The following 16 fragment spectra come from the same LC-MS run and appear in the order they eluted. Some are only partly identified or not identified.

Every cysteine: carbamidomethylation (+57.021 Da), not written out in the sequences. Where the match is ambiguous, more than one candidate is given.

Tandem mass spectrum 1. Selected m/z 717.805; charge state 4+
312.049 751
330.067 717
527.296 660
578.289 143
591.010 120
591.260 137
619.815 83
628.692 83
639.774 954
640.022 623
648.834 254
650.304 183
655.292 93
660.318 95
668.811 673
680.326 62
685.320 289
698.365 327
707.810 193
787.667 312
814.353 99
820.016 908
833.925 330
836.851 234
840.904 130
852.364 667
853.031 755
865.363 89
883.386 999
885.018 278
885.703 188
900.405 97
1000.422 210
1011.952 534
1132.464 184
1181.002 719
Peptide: SKPPPTY[Phospho]ESEEEDKCKPMSYEEK
P(correct): 0.40
Other possibilities: SKPPPTYES[Phospho]EEEDKCKPMSYEEK 0.25; SKPPPT[Phospho]YESEEEDKCKPMSYEEK 0.10; S[Phospho]KPPPTYESEEEDKCKPMSYEEK 0.10
The doubt is over which residue is modified.
Identified fragments (best match):
- y(5)+, 655.292
- y(7)+, 883.386
- y(10)++, 650.304
- y(11)++, 707.810
- y(13)++, 836.851
- y(21)+++, 885.018
- y(7)-H2O+, 865.363
- y(16)-H2O++, 1000.422

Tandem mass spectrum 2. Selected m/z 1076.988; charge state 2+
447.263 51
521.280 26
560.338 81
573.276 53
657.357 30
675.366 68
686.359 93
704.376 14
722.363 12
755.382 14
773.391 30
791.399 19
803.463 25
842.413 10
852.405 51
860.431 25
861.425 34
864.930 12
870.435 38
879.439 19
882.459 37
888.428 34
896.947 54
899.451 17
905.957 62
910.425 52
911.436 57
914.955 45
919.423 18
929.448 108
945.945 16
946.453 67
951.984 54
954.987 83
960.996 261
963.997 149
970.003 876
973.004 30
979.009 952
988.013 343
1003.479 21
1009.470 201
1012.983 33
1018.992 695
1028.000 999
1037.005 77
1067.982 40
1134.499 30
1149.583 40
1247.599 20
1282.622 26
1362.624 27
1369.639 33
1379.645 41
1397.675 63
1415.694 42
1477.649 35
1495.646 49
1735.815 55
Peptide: RYPSSISS[Phospho]S[Phospho]PQKDLTQAK
P(correct): 0.75
Other possibilities: RYPSS[Phospho]ISSS[Phospho]PQKDLTQAK 0.05; RYPS[Phospho]SISSS[Phospho]PQKDLTQAK 0.05
The doubt is over which residue is modified.
Identified fragments (best match):
- y(4)+, 447.263
- y(5)+, 560.338
- y(6)+, 675.366
- y(7)+, 803.463
- b(6)+, 704.376
- b(7)+, 791.399
- y(6)-H2O+, 657.357
- y(16)-H3PO4+, 1735.815
- b(5)-H2O+, 573.276
- b(6)-H2O+, 686.359
- b(7)-H2O+, 773.391
- b(8)-H3PO4+, 860.431
- b(13)-H3PO4+, 1495.646
- b(16)-H3PO4++, 919.423
- p-H3PO4++, 1028.000
- p-H2O++, 1067.982

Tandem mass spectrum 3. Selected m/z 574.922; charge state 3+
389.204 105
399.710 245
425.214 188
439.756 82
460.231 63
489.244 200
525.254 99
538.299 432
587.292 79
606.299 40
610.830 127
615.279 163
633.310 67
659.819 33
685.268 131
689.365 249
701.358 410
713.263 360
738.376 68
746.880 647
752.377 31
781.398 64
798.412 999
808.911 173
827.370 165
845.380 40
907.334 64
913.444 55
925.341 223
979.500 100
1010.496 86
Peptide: YRS[Phospho]PEPDPYLSYR
P(correct): 0.99
Other possibilities: nothing close
Calculated mass: 1721.7451 Da
Identified fragments:
- y(3)+, 425.214
- y(4)+, 538.299
- y(5)+, 701.358
- y(6)+, 798.412
- y(6)++, 399.710
- y(7)+, 913.444
- y(8)+, 1010.496
- b(5)+, 713.263
- b(7)+, 925.341
- y(6)-NH3+, 781.398
- b(5)-H3PO4+, 615.279
- b(7)-H3PO4+, 827.370
- b(7)-H2O+, 907.334
- a(5)+, 685.268

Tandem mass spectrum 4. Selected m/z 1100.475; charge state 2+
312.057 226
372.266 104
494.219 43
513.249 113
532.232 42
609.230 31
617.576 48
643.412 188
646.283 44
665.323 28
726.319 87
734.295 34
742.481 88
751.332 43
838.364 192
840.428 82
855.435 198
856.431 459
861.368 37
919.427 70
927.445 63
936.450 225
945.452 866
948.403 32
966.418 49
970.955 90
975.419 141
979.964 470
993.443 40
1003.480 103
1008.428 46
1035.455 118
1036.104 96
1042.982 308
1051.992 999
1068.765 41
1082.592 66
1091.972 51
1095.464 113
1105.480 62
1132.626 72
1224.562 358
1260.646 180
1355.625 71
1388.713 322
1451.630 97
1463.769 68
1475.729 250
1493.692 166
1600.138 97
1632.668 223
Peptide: S[Phospho]GSPSDNSGAEEMEVSLAKPK
P(correct): 0.45
Other possibilities: SGS[Phospho]PSDNSGAEEMEVSLAKPK 0.40; SGSPS[Phospho]DNSGAEEMEVSLAKPK 0.05
The doubt is over which residue is modified.
Identified fragments (best match):
- y(3)+, 372.266
- y(6)+, 643.412
- y(7)+, 742.481
- y(11)+, 1260.646
- y(13)+, 1388.713
- y(14)+, 1475.729
- b(3)+, 312.057
- y(18)-NH3++, 936.450
- y(19)-NH3++, 979.964
- p-NH3++, 1091.972

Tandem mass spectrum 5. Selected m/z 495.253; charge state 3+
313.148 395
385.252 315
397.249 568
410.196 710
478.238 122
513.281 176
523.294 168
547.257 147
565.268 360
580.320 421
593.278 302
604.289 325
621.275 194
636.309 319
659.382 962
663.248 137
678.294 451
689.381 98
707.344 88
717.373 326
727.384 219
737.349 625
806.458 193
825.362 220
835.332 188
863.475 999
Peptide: SRS[Phospho]PLGFYVHLK
P(correct): 0.80
Other possibilities: S[Phospho]RSPLGFYVHLK 0.10
The doubt is over which residue is modified.
Identified fragments (best match):
- y(3)+, 397.249
- y(5)+, 659.382
- y(6)+, 806.458
- y(7)+, 863.475
- b(5)+, 621.275
- b(6)+, 678.294
- b(7)+, 825.362
- b(5)-H3PO4+, 523.294
- b(6)-H3PO4+, 580.320
- b(7)-H3PO4+, 727.384
- a(5)+, 593.278
- internal-YVHL, 513.281

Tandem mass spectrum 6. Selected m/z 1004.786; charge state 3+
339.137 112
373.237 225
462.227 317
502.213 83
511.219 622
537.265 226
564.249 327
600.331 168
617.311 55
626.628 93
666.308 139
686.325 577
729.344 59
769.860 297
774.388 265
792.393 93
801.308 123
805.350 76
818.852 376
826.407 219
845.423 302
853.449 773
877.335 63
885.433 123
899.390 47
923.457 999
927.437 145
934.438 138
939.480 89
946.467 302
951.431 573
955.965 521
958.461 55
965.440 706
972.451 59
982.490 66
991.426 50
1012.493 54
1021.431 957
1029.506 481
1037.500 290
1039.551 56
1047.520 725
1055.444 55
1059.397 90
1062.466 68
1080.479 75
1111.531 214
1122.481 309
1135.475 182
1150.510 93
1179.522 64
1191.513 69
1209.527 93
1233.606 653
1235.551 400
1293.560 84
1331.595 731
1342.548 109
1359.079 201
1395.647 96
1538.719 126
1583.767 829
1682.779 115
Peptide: HGGSPQPLATTPLS[Phospho]QEPVNPPSEAS[Phospho]PTR
P(correct): 0.70
Other possibilities: HGGSPQPLATTPLS[Phospho]QEPVNPPS[Phospho]EASPTR 0.10; HGGSPQPLATTPLS[Phospho]QEPVNPPSEASPT[Phospho]R 0.05
The doubt is over which residue is modified.
Identified fragments (best match):
- y(9)+, 1021.431
- y(9)++, 511.219
- y(10)+, 1135.475
- y(12)+, 1331.595
- b(4)+, 339.137
- b(6)+, 564.249
- b(8)+, 774.388
- b(9)+, 845.423
- b(10)+, 946.467
- b(11)+, 1047.520
- y(7)-H3PO4+, 729.344
- y(8)-H3PO4+, 826.407
- y(9)-H3PO4+, 923.457
- y(9)-H3PO4++, 462.227
- y(9)-H2O++, 502.213
- y(10)-H3PO4+, 1037.500
- y(12)-H3PO4+, 1233.606
- y(12)-H3PO4++, 617.311
- y(17)-H3PO4++, 934.438
- b(11)-H2O+, 1029.506
- b(16)-H3PO4+, 1583.767
- b(16)-H3PO4++, 792.393

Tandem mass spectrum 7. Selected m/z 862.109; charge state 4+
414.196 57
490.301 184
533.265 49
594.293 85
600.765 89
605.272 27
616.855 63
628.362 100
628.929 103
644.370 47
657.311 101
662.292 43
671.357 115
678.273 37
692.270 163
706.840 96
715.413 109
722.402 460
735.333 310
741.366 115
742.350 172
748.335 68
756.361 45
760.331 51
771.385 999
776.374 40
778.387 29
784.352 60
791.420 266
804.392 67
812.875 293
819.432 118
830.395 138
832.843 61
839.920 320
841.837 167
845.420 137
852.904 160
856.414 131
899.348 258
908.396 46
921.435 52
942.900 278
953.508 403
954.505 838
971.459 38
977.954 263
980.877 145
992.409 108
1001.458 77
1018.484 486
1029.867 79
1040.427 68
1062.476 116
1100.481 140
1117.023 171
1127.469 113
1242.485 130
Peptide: GVKPVFSIGDEEEYDT[Phospho]DEIDSSSMSDDDRK
P(correct): 0.80
Other possibilities: GVKPVFSIGDEEEY[Phospho]DTDEIDSSSMSDDDRK 0.05; something unlisted 0.15
The doubt is over which residue is modified.
Identified fragments (best match):
- y(4)+, 533.265
- y(6)+, 735.333
- y(9)+, 1040.427
- y(10)+, 1127.469
- y(11)+, 1242.485
- y(17)++, 1029.867
- b(7)+, 715.413
- y(15)-H3PO4++, 841.837
- y(16)-H3PO4++, 899.348
- y(17)-H3PO4++, 980.877

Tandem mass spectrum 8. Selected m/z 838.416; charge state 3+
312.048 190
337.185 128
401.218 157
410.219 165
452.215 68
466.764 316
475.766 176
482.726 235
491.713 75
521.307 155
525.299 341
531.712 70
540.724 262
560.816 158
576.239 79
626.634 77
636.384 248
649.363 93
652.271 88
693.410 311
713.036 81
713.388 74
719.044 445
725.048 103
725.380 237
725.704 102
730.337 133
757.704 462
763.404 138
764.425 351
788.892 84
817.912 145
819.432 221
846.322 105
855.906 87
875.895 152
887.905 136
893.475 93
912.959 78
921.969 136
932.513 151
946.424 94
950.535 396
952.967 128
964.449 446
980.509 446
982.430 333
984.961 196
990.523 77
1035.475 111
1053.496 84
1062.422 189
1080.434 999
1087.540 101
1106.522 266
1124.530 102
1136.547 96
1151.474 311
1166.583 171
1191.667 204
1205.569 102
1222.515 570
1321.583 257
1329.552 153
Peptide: ELPPAAAIGATSLVAAPHSSSSS[Phospho]PSK
P(correct): 0.40
Other possibilities: ELPPAAAIGATSLVAAPHSSSS[Phospho]SPSK 0.15; ELPPAAAIGATSLVAAPHSSS[Phospho]SSPSK 0.10; ELPPAAAIGATSLVAAPHSS[Phospho]SSSPSK 0.10; something unlisted 0.25
The doubt is over which residue is modified.
Identified fragments (best match):
- y(8)+, 846.322
- y(10)+, 1080.434
- y(10)++, 540.724
- y(11)+, 1151.474
- y(11)++, 576.239
- y(12)+, 1222.515
- y(13)+, 1321.583
- y(18)++, 875.895
- y(23)++, 1087.540
- y(24)+++, 757.704
- y(10)-H2O+, 1062.422
- y(10)-H2O++, 531.712
- y(11)-H3PO4+, 1053.496
- y(12)-H3PO4+, 1124.530
- internal-PPAA, 337.185
- internal-PPAAAI, 521.307

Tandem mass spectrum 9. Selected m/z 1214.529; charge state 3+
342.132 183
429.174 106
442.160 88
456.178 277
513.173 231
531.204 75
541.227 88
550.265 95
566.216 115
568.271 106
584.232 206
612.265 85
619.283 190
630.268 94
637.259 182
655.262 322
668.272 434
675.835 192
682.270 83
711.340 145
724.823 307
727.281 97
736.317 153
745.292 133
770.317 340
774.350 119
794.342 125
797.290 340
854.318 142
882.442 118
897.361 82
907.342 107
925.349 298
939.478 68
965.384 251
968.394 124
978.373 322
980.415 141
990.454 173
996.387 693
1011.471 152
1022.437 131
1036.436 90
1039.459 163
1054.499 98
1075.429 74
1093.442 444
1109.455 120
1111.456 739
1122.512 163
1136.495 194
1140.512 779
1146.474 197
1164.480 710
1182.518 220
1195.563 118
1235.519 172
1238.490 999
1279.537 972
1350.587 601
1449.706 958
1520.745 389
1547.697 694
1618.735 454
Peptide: SGS[Phospho]GPSLKGEEEPLVASEDGAVDAPAPDEPEGGDGAAP
P(correct): 0.35
Other possibilities: SGSGPS[Phospho]LKGEEEPLVASEDGAVDAPAPDEPEGGDGAAP 0.30; S[Phospho]GSGPSLKGEEEPLVASEDGAVDAPAPDEPEGGDGAAP 0.25
The doubt is over which residue is modified.
Identified fragments (best match):
- y(9)+, 770.317
- y(12)+, 1111.456
- y(14)+, 1279.537
- y(15)+, 1350.587
- b(8)+, 794.342
- b(10)+, 980.415
- b(11)+, 1109.455
- b(12)+, 1238.490
- b(13)++, 668.272
- b(14)++, 724.823
- b(15)+, 1547.697
- b(15)++, 774.350
- b(16)+, 1618.735
- b(21)++, 1039.459
- y(8)-H2O+, 655.262
- y(11)-H2O+, 996.387
- y(12)-H2O+, 1093.442
- y(13)-H2O+, 1164.480
- b(7)-H3PO4+, 568.271
- b(10)-H3PO4+, 882.442
- b(11)-H3PO4+, 1011.471
- b(12)-H3PO4+, 1140.512
- b(13)-H3PO4++, 619.283
- b(14)-H3PO4++, 675.835
- b(15)-H3PO4+, 1449.706
- b(16)-H3PO4+, 1520.745
- b(21)-H3PO4++, 990.454

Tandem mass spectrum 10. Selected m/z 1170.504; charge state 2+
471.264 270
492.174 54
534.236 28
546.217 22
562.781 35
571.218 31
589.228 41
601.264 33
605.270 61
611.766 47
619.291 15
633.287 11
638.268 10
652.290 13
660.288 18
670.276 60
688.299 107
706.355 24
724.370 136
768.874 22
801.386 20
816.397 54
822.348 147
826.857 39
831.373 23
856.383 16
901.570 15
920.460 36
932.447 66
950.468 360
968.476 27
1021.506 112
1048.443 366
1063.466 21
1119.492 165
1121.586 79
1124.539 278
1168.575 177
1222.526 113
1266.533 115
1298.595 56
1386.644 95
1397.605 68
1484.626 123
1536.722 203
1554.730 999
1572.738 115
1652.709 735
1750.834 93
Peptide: SAMDSPVPASMFAPEPSS[Phospho]PGAAR
P(correct): 0.95
Other possibilities: nothing close
Calculated mass: 2338.9963 Da
Identified fragments:
- y(5)+, 471.264
- y(6)+, 638.268
- y(8)+, 822.348
- y(10)+, 1048.443
- y(11)+, 1119.492
- y(12)+, 1266.533
- y(13)+, 1397.605
- y(14)+, 1484.626
- y(16)+, 1652.709
- y(16)++, 826.857
- b(5)+, 492.174
- b(6)+, 589.228
- b(7)+, 688.299
- b(9)+, 856.383
- y(8)-H3PO4+, 724.370
- y(10)-H3PO4+, 950.468
- y(11)-H3PO4+, 1021.506
- y(12)-H3PO4+, 1168.575
- y(14)-H3PO4+, 1386.644
- y(16)-H3PO4+, 1554.730
- y(18)-H3PO4+, 1750.834
- b(6)-H2O+, 571.218
- b(7)-H2O+, 670.276
- internal-PASMF, 534.236
- internal-PASMFA, 605.270

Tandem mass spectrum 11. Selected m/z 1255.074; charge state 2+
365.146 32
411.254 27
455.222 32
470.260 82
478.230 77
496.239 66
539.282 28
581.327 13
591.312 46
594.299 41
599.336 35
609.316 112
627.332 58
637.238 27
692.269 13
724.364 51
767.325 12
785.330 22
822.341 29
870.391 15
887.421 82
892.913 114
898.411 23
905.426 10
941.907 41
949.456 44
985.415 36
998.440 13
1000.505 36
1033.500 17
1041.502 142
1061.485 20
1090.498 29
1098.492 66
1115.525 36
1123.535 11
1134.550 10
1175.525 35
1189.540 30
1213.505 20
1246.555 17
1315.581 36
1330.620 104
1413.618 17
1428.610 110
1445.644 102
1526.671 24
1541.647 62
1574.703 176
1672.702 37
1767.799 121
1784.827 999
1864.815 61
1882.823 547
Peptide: LSEPSLPIEDSQDLYNAS[Phospho]PEPK
P(correct): 0.99
Other possibilities: nothing close
Calculated mass: 2508.1309 Da
Identified fragments:
- y(4)+, 470.260
- y(7)+, 822.341
- y(8)+, 985.415
- y(9)+, 1098.492
- y(10)+, 1213.505
- y(12)+, 1428.610
- y(14)+, 1672.702
- y(16)+, 1882.823
- y(16)++, 941.907
- y(17)++, 998.440
- y(19)++, 1090.498
- b(6)+, 627.332
- y(5)-H3PO4+, 539.282
- y(7)-H3PO4+, 724.364
- y(8)-H3PO4+, 887.421
- y(9)-H3PO4+, 1000.505
- y(10)-H3PO4+, 1115.525
- y(12)-H3PO4+, 1330.620
- y(13)-H3PO4+, 1445.644
- y(14)-H3PO4+, 1574.703
- y(16)-H2O+, 1864.815
- y(16)-H3PO4++, 892.913
- y(17)-H3PO4++, 949.456
- y(19)-H3PO4++, 1041.502
- y(21)-H2O++, 1189.540
- b(5)-H2O+, 496.239
- b(6)-H2O+, 609.316
- b(16)-NH3+, 1784.827
- p-NH3++, 1246.555

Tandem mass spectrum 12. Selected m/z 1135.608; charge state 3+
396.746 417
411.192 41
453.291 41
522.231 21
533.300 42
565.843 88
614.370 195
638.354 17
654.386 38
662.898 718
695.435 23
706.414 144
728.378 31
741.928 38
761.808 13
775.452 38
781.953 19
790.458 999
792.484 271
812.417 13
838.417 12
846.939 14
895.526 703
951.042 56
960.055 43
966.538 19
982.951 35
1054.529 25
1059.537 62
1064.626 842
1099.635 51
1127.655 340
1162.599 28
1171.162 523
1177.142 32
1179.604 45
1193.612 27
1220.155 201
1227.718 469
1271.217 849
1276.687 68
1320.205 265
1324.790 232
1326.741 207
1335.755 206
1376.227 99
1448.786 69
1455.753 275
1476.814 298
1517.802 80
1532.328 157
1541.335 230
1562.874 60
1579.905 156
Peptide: ILEGPQQSLSGS[Phospho]PLQPIPASPPPQIPPGLRPR
P(correct): 0.95
Other possibilities: nothing close
Calculated mass: 3403.8017 Da
Identified fragments:
- y(6)+, 695.435
- y(7)+, 792.484
- y(7)++, 396.746
- y(8)++, 453.291
- y(10)++, 565.843
- y(11)+, 1227.718
- y(11)++, 614.370
- y(12)+, 1324.790
- y(12)++, 662.898
- y(13)++, 706.414
- y(14)++, 741.928
- y(15)+, 1579.905
- y(15)++, 790.458
- y(17)++, 895.526
- y(20)++, 1064.626
- y(23)++, 1220.155
- y(24)++, 1276.687
- y(25)++, 1320.205
- b(6)+, 638.354
- b(9)+, 966.538
- y(7)-NH3+, 775.452
- y(12)-NH3++, 654.386
- y(15)-NH3+, 1562.874
- y(15)-NH3++, 781.953
- y(18)-NH3++, 951.042
- y(22)-H3PO4++, 1127.655
- y(23)-H3PO4++, 1171.162
- y(25)-H3PO4++, 1271.217
- b(12)-H3PO4+, 1179.604
- b(15)-H3PO4+, 1517.802

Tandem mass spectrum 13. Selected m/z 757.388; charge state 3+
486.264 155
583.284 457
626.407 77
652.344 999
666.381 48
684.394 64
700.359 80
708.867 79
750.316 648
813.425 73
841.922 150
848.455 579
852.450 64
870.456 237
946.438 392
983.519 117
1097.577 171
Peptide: LLGESALEGINLNPVPS[Phospho]PNQK
P(correct): 0.90
Other possibilities: nothing close
Calculated mass: 2269.1355 Da
Identified fragments:
- y(4)+, 486.264
- y(6)+, 750.316
- y(8)+, 946.438
- b(7)+, 684.394
- b(8)+, 813.425
- b(9)+, 870.456
- b(11)+, 1097.577
- y(6)-H3PO4+, 652.344
- y(8)-H3PO4+, 848.455
- y(15)-NH3++, 841.922
- b(7)-H2O+, 666.381
- b(9)-H2O+, 852.450

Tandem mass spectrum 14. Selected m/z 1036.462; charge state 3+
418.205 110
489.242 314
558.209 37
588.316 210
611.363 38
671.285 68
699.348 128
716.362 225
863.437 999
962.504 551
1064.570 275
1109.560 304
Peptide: ITVNPDS[Phospho]EELFSDNENNFVFQVANER
P(correct): 0.35
Other possibilities: ITVNPDSEELFS[Phospho]DNENNFVFQVANER 0.30; IT[Phospho]VNPDSEELFSDNENNFVFQVANER 0.20
The doubt is over which residue is modified.
Identified fragments (best match):
- y(3)+, 418.205
- y(4)+, 489.242
- y(5)+, 588.316
- y(6)+, 716.362
- y(7)+, 863.437
- y(8)+, 962.504
- y(9)+, 1109.560
- y(6)-NH3+, 699.348

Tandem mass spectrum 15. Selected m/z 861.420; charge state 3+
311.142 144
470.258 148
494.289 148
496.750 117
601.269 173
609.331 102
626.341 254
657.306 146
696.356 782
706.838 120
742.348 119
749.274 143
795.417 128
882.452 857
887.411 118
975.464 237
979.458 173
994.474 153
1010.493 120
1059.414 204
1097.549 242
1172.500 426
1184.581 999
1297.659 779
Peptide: YFPSSS[Phospho]PVNILLSSQSVSDTFVK
P(correct): 0.65
Other possibilities: YFPSS[Phospho]SPVNILLSSQSVSDTFVK 0.15; YFPS[Phospho]SSPVNILLSSQSVSDTFVK 0.10
The doubt is over which residue is modified.
Identified fragments (best match):
- y(4)+, 494.289
- y(5)+, 609.331
- y(6)+, 696.356
- y(7)+, 795.417
- y(8)+, 882.452
- y(10)+, 1097.549
- y(11)+, 1184.581
- y(12)+, 1297.659
- b(2)+, 311.142
- b(9)+, 1059.414
- b(10)+, 1172.500
- y(9)-H2O++, 496.750

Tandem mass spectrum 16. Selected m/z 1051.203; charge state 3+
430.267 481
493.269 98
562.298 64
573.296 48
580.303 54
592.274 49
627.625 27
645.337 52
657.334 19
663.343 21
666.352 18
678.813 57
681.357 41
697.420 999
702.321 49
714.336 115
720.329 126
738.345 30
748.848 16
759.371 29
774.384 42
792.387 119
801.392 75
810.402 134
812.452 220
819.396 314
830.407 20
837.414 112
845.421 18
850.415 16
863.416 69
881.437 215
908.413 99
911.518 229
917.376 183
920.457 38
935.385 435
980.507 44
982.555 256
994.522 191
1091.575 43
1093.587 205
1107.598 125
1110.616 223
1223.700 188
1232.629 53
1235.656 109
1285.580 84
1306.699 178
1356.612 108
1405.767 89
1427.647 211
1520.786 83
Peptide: EGASS[Phospho]PVQVPGPVAASTEALLQAVDPGLPSVK
P(correct): 0.70
Other possibilities: EGAS[Phospho]SPVQVPGPVAASTEALLQAVDPGLPSVK 0.15
The doubt is over which residue is modified.
Identified fragments (best match):
- y(4)+, 430.267
- y(7)+, 697.420
- y(8)+, 812.452
- y(9)+, 911.518
- y(10)+, 982.555
- y(11)+, 1110.616
- y(12)+, 1223.700
- b(9)+, 935.385
- b(13)+, 1285.580
- b(14)+, 1356.612
- b(15)+, 1427.647
- y(11)-NH3+, 1093.587
- b(8)-H3PO4+, 738.345
- b(9)-H3PO4+, 837.414
- b(9)-H2O+, 917.376

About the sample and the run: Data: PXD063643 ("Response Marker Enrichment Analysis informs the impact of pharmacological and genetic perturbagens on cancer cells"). Derived from Homo sapiens. Sample conditions: strain: P31/FUJ; material: acute myeloid leukaemia cell line cells; health: acute myeloid leukaemia; treatment: cytarabine; dose: 2 µM; time: 24 h; extract: phosphopeptide enrichment (TiO2). Protein cleavage by trypsin. Run on Q Exactive.